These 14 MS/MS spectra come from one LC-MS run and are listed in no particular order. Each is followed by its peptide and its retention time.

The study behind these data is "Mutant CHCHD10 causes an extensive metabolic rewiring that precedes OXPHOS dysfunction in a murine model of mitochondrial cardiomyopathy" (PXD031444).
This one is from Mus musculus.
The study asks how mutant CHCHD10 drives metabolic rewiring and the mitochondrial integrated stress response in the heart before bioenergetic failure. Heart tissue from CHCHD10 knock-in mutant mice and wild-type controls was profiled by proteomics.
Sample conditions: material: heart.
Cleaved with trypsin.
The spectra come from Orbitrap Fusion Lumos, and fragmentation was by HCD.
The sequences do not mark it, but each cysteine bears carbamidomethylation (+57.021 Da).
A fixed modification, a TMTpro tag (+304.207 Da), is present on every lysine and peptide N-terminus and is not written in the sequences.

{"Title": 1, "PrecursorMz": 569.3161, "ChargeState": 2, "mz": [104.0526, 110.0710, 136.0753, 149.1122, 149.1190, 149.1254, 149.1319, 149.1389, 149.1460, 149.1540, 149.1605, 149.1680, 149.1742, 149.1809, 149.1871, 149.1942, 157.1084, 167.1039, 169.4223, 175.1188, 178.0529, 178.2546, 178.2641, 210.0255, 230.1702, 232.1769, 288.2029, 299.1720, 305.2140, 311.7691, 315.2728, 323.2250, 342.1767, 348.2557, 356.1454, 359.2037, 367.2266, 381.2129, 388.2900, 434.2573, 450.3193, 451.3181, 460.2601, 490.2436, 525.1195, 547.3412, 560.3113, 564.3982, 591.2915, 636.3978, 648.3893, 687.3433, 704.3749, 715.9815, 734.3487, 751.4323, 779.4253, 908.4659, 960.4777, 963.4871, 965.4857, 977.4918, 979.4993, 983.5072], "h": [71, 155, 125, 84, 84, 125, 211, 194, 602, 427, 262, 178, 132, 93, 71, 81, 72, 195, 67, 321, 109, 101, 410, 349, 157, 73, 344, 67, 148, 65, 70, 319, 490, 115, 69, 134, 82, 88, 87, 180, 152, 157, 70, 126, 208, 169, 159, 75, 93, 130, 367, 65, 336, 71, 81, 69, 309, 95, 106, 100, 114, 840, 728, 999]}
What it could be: {"EITMPSR": "high, 98%"}
Interpreted peaks:
175.12	y1
359.20	y3
490.24	y4
591.29	y5
704.37	y6
434.26	b1
547.34	b2
648.39	b3
779.43	b4
157.11	y1-H2O
342.18	y3-NH3
687.34	y6-NH3
751.43	a4
560.31	parent-H2O 2+
104.05	imm. M
305.21	intact tag
RT (min): 32.6

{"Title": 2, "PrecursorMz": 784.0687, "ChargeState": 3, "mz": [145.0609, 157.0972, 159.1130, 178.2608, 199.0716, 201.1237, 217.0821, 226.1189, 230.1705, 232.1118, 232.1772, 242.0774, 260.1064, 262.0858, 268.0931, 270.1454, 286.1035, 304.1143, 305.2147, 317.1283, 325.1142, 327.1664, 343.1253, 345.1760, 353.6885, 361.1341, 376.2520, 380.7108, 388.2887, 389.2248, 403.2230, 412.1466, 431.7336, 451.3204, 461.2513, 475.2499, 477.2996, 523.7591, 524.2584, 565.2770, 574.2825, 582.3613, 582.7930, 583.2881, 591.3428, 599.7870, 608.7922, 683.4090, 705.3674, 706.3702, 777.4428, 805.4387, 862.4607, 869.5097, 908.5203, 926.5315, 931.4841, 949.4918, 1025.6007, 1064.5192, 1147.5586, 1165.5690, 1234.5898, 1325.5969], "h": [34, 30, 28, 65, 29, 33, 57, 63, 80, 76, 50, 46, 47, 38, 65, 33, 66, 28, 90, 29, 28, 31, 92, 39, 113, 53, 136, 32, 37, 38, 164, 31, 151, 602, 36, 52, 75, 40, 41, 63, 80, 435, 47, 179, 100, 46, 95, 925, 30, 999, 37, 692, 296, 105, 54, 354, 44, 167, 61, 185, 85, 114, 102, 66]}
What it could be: {"ATNDVGSDTCVGSVTMK": "high, 99%"}
Interpreted peaks:
451.32	y1
582.36	y2
683.41	y3
869.51	y5
926.53	y6
1025.60	y7
376.25	b1
477.30	b2
591.34	b3
706.37	b4
805.44	b5
862.46	b6
949.49	b7
1064.52	b8
1165.57	b9
1325.60	b10
908.52	y6-H2O
931.48	b7-H2O
1147.56	b9-H2O
777.44	a5
145.06	int GS
157.10	int VG
199.07	int DT-H2O
201.12	int VT
217.08	int DT
232.11	int CV-CO
260.11	int CV
262.09	int TC
286.10	int SDT-H2O
304.11	int SDT
317.13	int CVG
345.18	int GSVT
361.13	int GSDT
305.21	intact tag
RT (min): 47.6

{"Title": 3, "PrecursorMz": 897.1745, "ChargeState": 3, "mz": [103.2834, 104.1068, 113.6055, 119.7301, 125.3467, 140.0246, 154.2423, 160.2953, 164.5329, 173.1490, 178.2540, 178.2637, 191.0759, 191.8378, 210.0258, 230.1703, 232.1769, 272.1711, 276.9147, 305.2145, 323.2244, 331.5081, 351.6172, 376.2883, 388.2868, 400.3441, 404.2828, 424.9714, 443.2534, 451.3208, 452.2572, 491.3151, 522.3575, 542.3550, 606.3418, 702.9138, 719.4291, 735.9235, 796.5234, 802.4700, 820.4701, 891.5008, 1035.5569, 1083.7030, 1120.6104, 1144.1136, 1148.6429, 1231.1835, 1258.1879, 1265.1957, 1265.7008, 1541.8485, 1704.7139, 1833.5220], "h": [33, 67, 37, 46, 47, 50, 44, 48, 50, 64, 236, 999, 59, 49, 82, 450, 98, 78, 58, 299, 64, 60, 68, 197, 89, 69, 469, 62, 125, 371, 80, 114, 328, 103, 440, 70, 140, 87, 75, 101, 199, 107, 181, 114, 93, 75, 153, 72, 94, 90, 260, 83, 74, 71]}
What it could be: {"VSDLTTNLAEEEEKAK": "high, 99%"}
Interpreted peaks:
451.32	y1
522.36	y2
1083.70	y4
542.36	y4 2+
735.92	y7 2+
404.28	b1
491.32	b2
606.34	b3
719.43	b4
820.47	b5
1035.56	b7
1148.64	b8
802.47	b5-H2O
376.29	a1
891.50	parent-NH3 3+
305.21	intact tag
RT (min): 66.1

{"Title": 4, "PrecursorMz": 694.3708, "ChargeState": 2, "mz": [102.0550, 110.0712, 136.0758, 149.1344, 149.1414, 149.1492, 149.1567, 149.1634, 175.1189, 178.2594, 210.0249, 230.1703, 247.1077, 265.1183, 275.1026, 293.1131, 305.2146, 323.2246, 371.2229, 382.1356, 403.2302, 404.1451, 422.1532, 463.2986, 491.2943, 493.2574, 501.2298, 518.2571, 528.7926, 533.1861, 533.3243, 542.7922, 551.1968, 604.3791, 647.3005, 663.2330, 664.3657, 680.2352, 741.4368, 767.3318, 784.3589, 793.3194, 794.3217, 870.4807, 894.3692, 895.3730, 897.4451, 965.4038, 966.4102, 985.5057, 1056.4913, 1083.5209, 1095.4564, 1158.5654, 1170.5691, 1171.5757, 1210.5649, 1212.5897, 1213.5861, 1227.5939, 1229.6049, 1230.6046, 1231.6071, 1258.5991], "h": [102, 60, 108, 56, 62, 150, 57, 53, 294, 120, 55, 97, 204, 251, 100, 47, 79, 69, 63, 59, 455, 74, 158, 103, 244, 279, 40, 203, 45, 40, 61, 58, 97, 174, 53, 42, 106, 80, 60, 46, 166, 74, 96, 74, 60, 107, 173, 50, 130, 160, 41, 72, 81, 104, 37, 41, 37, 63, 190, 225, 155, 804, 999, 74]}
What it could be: {"WIHEDVER": "high, 99%"}
Interpreted peaks:
175.12	y1
403.23	y3
518.26	y4
647.30	y5
784.36	y6
897.45	y7
491.29	b1
604.38	b2
741.44	b3
870.48	b4
985.51	b5
493.26	b5 2+
542.79	b6 2+
501.23	y4-NH3
767.33	y6-NH3
463.30	a1
382.14	int HED
102.06	imm. E
110.07	imm. H
305.21	intact tag
RT (min): 33.1

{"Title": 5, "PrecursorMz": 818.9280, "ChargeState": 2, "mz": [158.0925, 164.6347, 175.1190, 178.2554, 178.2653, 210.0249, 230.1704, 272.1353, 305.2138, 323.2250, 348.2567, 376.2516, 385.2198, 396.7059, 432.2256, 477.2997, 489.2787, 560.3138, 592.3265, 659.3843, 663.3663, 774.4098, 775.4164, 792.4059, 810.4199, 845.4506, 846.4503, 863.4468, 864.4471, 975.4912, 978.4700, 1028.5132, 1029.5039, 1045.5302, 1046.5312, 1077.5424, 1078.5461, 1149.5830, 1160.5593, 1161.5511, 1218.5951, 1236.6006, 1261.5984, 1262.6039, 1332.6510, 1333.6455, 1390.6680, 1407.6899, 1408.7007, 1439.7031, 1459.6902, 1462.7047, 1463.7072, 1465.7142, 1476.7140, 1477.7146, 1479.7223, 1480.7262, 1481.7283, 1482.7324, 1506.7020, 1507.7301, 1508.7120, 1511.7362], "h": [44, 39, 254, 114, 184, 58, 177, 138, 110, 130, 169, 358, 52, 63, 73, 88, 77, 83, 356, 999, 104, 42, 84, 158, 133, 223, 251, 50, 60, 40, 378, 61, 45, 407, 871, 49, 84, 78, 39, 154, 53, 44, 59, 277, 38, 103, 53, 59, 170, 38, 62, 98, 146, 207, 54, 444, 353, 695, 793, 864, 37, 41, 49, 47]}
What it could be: {"ATDAEADVASLNR": "high, 99%"}
Interpreted peaks:
175.12	y1
489.28	y4
560.31	y5
659.38	y6
774.41	y7
845.45	y8
1045.53	y10
1160.56	y11
1261.60	y12
376.25	b1
477.30	b2
592.33	b3
663.37	b4
792.41	b5
863.45	b6
978.47	b7
1077.54	b8
158.09	y1-NH3
272.14	y2-NH3
385.22	y3-NH3
1028.51	y10-NH3
348.26	a1
810.42	parent-NH3 2+
305.21	intact tag
RT (min): 39.9

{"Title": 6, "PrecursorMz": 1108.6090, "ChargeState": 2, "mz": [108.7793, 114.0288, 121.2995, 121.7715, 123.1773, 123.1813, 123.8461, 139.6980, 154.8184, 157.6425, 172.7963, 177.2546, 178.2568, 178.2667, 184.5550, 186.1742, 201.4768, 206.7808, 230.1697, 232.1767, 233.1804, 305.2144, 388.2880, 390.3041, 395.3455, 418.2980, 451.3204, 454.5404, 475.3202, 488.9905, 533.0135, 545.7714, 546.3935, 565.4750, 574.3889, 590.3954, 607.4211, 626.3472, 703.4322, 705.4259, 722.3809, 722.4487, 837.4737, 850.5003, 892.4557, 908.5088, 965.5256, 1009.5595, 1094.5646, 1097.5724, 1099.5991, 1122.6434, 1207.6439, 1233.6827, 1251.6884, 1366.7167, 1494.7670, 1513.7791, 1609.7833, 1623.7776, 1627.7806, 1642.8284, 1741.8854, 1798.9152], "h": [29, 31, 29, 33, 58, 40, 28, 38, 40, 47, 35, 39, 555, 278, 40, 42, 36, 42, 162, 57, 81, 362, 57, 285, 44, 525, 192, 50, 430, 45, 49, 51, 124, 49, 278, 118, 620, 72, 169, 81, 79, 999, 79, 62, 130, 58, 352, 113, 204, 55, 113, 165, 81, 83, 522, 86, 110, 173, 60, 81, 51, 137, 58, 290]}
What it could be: {"LGVEFDEITADDRK": "high, 99%"}
Interpreted peaks:
451.32	y1
607.42	y2
722.45	y3
837.47	y4
908.51	y5
1009.56	y6
1122.64	y7
1251.69	y8
626.35	y8 2+
1366.72	y9
1513.78	y10
1642.83	y11
1741.89	y12
1798.92	y13
418.30	b1
475.32	b2
574.39	b3
703.43	b4
850.50	b5
965.53	b6
1094.56	b7
1207.64	b8
1494.77	b11
1609.78	b12
590.40	y2-NH3
705.43	y3-NH3
1233.68	y8-H2O
390.30	a1
546.39	a3
1099.60	parent-H2O 2+
305.21	intact tag
RT (min): 69.5

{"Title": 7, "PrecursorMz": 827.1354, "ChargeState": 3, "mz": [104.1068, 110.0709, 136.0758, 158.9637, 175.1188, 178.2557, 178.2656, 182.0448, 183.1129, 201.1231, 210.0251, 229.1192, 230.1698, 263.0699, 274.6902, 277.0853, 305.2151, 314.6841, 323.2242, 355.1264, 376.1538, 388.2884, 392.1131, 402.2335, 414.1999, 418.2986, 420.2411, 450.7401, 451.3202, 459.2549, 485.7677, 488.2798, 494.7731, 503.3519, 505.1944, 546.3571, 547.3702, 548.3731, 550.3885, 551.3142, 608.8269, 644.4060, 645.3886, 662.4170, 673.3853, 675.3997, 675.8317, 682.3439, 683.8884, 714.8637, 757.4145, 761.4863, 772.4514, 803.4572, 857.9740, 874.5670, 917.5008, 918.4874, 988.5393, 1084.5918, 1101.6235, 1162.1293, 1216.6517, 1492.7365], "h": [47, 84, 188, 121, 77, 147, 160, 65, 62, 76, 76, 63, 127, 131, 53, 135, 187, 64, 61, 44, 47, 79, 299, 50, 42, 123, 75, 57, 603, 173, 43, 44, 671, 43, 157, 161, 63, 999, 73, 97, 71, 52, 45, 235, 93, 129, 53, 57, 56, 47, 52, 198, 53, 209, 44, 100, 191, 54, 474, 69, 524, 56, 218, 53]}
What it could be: {"LQEQNAIDM[+15.9949]EIIVNPK": "fairly high, 90%"}
Interpreted peaks:
451.32	y1
548.37	y2
274.69	y2 2+
662.42	y3
761.49	y4
874.57	y5
418.30	b1
546.36	b2
675.40	b3
803.46	b4
917.50	b5
988.54	b6
1101.62	b7
1216.65	b8
1492.74	b10
644.41	y3-H2O
645.39	y3-NH3
1084.59	b7-NH3
201.12	int ID-CO
229.12	int ID
263.07	int DM[+15.9949]
277.09	int M[+15.9949]E
376.15	int IDM[+15.9949]
392.11	int DM[+15.9949]E
414.20	int NAID
505.19	int IDM[+15.9949]E
305.22	intact tag
RT (min): 68.7

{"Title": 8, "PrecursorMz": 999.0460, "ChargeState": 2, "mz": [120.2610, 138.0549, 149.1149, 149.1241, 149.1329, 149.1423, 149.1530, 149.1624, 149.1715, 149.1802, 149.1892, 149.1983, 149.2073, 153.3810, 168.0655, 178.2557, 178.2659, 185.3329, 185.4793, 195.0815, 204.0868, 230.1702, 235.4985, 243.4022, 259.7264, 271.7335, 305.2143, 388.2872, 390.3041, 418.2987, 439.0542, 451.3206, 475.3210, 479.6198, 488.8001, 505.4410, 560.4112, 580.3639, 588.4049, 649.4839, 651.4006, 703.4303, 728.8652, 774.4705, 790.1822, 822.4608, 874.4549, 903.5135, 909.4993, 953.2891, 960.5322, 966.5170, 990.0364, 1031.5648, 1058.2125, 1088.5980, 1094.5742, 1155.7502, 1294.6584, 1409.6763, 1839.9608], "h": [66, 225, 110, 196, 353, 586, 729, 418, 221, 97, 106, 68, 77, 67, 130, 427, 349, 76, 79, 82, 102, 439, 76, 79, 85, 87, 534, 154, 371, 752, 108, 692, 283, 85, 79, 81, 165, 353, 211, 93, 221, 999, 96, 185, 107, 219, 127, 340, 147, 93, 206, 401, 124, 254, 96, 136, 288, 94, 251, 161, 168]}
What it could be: {"IGLDAEGAGSGNAEK": "high, 99%"}
Interpreted peaks:
451.32	y1
580.36	y2
651.40	y3
822.46	y5
909.50	y6
966.52	y7
1094.57	y9
1294.66	y11
1409.68	y12
418.30	b1
475.32	b2
588.40	b3
703.43	b4
774.47	b5
903.51	b6
960.53	b7
1031.56	b8
1088.60	b9
390.30	a1
560.41	a3
990.04	parent-H2O 2+
305.21	intact tag
RT (min): 45.6

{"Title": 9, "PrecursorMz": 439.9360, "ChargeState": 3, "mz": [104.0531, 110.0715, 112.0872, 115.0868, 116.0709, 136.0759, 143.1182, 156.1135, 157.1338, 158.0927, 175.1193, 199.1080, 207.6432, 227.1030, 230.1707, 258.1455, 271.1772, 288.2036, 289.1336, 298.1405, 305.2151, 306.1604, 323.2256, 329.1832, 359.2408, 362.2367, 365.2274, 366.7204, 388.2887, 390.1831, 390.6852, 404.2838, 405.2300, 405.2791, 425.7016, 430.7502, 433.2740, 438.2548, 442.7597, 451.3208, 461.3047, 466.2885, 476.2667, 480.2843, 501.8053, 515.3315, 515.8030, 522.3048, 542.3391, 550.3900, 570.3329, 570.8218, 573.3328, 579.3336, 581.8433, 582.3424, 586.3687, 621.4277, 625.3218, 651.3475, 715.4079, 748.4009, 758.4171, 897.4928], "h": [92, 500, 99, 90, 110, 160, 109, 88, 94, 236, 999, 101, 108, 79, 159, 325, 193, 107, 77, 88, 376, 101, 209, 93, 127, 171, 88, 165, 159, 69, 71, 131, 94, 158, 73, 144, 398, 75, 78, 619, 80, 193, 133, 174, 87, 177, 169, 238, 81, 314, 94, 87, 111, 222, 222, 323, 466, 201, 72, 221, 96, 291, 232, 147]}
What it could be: {"VRGDAGVALR": "high, 99%"}
Interpreted peaks:
175.12	y1
288.20	y2
359.24	y3
515.33	y5
586.37	y6
758.42	y8
404.28	b1
366.72	b4 2+
430.75	b6 2+
480.28	b7 2+
515.80	b8 2+
158.09	y1-NH3
271.18	y2-NH3
897.49	y9-NH3
715.41	b4-NH3
112.09	imm. R-NH3
305.22	intact tag
RT (min): 20.6

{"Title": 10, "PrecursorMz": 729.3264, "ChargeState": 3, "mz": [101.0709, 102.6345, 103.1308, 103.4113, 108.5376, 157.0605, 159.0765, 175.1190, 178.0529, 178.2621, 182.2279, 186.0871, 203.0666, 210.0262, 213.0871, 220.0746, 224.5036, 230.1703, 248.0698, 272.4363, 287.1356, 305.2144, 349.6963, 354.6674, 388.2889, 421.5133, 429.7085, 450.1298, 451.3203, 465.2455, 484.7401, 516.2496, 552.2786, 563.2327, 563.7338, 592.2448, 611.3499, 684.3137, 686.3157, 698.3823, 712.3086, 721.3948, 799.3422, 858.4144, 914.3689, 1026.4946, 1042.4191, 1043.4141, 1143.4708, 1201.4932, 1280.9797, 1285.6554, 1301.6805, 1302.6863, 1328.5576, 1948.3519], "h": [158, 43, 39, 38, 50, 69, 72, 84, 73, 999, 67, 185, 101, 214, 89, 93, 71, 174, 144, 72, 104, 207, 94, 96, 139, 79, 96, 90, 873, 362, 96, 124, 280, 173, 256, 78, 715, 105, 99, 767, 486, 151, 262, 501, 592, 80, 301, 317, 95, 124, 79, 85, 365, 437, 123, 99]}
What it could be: {"CSCSDQTGQCSCK": "high, 99%"}
Interpreted peaks:
451.32	y1
611.35	y2
698.38	y3
349.70	y3 2+
858.41	y4
429.71	y4 2+
465.25	b1
552.28	b2
712.31	b3
799.34	b4
914.37	b5
1042.42	b6
1143.47	b7
1328.56	b9
484.74	y5-H2O 2+
684.31	a3
159.08	int TG
186.09	int GQ
203.07	int SD
220.07	int SC-CO
248.07	int SC
287.14	int QTG
450.13	int SCSD
101.07	imm. Q
305.21	intact tag
1043.41	b6 13C
RT (min): 14.2

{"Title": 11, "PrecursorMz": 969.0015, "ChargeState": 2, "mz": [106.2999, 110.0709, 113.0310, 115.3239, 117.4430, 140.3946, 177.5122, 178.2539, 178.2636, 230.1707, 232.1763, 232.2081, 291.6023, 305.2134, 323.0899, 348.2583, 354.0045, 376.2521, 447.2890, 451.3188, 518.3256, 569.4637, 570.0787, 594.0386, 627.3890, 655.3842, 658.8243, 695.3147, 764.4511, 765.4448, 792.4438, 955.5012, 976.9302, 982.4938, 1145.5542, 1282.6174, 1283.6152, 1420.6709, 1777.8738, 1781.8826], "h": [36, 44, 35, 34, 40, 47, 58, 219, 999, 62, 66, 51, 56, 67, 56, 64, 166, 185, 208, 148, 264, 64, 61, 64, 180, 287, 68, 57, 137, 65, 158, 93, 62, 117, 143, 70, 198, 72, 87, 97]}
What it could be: {"AAAHHYGAQCDK": "high, 99%"}
Interpreted peaks:
451.32	y1
982.49	y6
1145.55	y7
1282.62	y8
376.25	b1
447.29	b2
518.33	b3
655.38	b4
792.44	b5
955.50	b6
348.26	a1
627.39	a4
764.45	a5
110.07	imm. H
305.21	intact tag
RT (min): 11.8

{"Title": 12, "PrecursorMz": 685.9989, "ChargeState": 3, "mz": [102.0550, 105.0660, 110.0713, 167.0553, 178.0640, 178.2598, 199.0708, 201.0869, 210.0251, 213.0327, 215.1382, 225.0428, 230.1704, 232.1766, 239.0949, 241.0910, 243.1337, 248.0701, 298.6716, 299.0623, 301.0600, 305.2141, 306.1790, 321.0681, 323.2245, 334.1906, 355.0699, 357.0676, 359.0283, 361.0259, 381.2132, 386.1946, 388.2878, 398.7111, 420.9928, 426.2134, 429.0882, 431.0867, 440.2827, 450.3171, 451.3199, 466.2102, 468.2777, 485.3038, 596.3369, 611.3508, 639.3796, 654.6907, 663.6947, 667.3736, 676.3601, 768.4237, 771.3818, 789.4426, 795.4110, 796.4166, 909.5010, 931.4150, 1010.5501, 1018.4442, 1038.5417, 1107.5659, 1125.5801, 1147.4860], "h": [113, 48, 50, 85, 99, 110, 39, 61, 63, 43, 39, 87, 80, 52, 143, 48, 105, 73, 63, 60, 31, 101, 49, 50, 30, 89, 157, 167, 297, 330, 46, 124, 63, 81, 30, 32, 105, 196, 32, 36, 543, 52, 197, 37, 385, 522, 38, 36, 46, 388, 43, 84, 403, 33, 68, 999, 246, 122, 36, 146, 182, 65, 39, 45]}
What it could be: {"YQAELESCCCK": "high, 99%"}
Interpreted peaks:
451.32	y1
611.35	y2
306.18	y2 2+
771.38	y3
386.19	y3 2+
931.42	y4
466.21	y4 2+
1018.44	y5
1147.49	y6
468.28	b1
596.34	b2
667.37	b3
796.42	b4
909.50	b5
1038.54	b6
1125.58	b7
1107.57	b7-H2O
440.28	a1
639.38	a3
768.42	a4
1010.55	a6
201.09	int AE
215.14	int EL-CO
243.13	int EL
248.07	int SC
321.07	int CC
102.06	imm. E
305.21	intact tag
RT (min): 41.5

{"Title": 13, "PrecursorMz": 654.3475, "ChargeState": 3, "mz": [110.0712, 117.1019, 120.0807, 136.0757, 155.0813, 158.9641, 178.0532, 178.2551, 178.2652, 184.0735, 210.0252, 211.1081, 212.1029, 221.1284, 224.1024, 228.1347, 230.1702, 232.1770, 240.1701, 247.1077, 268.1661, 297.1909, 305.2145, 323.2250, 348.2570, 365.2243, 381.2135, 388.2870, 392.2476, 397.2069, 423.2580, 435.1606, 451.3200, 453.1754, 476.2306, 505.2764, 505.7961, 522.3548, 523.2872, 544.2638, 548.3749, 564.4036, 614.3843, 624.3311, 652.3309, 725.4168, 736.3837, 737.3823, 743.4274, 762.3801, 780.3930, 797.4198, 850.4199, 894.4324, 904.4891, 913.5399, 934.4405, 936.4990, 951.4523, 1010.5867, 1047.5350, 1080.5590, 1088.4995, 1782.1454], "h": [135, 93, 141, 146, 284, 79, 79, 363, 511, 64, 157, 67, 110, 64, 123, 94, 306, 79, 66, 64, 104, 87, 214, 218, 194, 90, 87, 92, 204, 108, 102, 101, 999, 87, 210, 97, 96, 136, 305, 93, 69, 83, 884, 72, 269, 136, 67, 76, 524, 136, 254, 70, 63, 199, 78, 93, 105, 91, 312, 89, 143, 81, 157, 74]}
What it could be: {"SMEQNGPGLEYK": "high, 99%"}
Interpreted peaks:
451.32	y1
614.38	y2
743.43	y3
913.54	y5
1010.59	y6
505.80	y6 2+
392.25	b1
523.29	b2
652.33	b3
780.39	b4
894.43	b5
951.45	b6
725.42	y3-H2O
505.28	b2-H2O
762.38	b4-H2O
1088.50	b8-NH3
624.33	a3
155.08	int GP
212.10	int GPG
268.17	int PGL
397.21	int PGLE
136.08	imm. Y
305.21	intact tag
RT (min): 46.3

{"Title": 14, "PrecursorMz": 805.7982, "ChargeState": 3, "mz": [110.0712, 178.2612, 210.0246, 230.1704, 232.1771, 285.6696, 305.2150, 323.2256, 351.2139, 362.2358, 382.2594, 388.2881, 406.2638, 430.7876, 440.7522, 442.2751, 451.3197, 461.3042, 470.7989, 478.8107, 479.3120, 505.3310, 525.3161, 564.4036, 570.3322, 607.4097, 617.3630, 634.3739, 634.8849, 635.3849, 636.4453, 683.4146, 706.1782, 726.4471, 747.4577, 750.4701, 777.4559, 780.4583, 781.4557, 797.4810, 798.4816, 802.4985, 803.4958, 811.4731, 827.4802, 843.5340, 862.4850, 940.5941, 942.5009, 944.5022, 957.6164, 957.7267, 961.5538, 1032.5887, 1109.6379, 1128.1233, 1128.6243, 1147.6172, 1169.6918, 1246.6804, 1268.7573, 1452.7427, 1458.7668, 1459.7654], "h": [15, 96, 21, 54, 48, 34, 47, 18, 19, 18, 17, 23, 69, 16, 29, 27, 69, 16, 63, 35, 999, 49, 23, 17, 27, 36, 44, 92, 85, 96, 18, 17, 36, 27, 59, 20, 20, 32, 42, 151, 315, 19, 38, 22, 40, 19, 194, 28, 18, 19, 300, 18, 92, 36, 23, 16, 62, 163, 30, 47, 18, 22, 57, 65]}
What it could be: {"TVELDVADVPDPPRGVK": "high, 99%"}
Interpreted peaks:
451.32	y1
607.41	y3
382.26	y4 2+
430.79	y5 2+
957.62	y6
479.31	y6 2+
1169.69	y8
1268.76	y9
634.88	y9 2+
777.46	y12 2+
406.26	b1
505.33	b2
634.37	b3
747.46	b4
862.49	b5
961.55	b6
1032.59	b7
1147.62	b8
1246.68	b9
1458.77	b11
843.53	y5-NH3
940.59	y6-NH3
470.80	y6-NH3 2+
351.21	int PPR
305.22	intact tag
635.38	y9 2+ 13C
1459.77	b11 13C
RT (min): 63.4